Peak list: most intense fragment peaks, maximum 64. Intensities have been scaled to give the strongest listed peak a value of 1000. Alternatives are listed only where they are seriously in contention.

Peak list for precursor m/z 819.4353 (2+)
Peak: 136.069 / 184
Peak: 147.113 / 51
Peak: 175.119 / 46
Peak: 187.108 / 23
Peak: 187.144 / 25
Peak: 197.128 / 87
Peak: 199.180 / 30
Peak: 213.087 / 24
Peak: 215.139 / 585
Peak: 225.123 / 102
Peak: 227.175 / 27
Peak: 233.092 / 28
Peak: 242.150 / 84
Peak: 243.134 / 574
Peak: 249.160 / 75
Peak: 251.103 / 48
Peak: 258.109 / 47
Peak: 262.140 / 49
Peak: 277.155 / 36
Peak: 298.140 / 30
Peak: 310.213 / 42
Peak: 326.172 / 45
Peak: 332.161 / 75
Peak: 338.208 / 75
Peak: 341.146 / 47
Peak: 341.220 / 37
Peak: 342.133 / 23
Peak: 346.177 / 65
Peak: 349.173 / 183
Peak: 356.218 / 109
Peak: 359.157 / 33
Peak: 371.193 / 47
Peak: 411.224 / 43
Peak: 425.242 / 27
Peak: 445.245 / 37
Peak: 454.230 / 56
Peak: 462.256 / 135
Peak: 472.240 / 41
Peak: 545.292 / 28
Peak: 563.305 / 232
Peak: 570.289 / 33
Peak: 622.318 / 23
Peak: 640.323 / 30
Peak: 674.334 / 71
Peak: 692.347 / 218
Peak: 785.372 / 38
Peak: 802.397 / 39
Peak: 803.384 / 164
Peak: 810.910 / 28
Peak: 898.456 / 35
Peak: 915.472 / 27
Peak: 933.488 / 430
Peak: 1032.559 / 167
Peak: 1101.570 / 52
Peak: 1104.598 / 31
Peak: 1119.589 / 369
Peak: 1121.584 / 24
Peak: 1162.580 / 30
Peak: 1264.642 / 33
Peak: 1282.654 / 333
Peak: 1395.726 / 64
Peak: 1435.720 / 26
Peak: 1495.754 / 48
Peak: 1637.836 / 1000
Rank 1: ELIYSVLQETLSDK (0.99)
Molecular formula: C73H120N16O26 | Precursor error: +0.0 ppm | Intensity explained: 69% | Bond coverage: 11 of 13 | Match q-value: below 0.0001 | Protein: Tctex1 domain-containing protein 2 (g.16970, A0A1B6FCS0) | Location: 46-59 | Measured neutral mass: 1636.856 Da | Residues whose order the peaks leave open: E1-L2, L7-Q8
Peak labels: 147.113 = y1, 187.108 = internal SV, 199.180 = internal LI-CO, 215.139 = a2, 225.123 = b2-H2O, 227.175 = internal LI, 233.092 = internal YS-H2O, 242.150 = internal LQ, 243.134 = b2, 249.160 = internal IY-CO, 251.103 = internal YS, 258.109 = internal QE, 262.140 = y2, 277.155 = internal IY, 338.208 = b3-H2O, 341.146 = internal QET-H2O, 341.220 = internal VLQ, 349.173 = y3, 356.218 = b3, 359.157 = internal QET, 371.193 = internal LQE, 462.256 = y4, 472.240 = internal LQET, 545.292 = y5-H2O, 563.305 = y5, 674.334 = y6-H2O, 692.347 = y6, 802.397 = y7-H2O, 803.384 = y7-NH3, 915.472 = y8-H2O, 933.488 = y8, 1032.559 = y9, 1101.570 = y10-H2O, 1119.589 = y10, 1264.642 = y11-H2O, 1282.654 = y11, 1395.726 = y12

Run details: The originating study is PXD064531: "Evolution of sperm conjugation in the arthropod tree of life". The sample: organism: Cuerna striata; material: spermatostyles (pooled from several males); extract: SDS-PAGE gel slice, in-gel tryptic digest; fraction: gel slice 4. Digestion was done with trypsin. Instrument for these spectra: Orbitrap Fusion Lumos.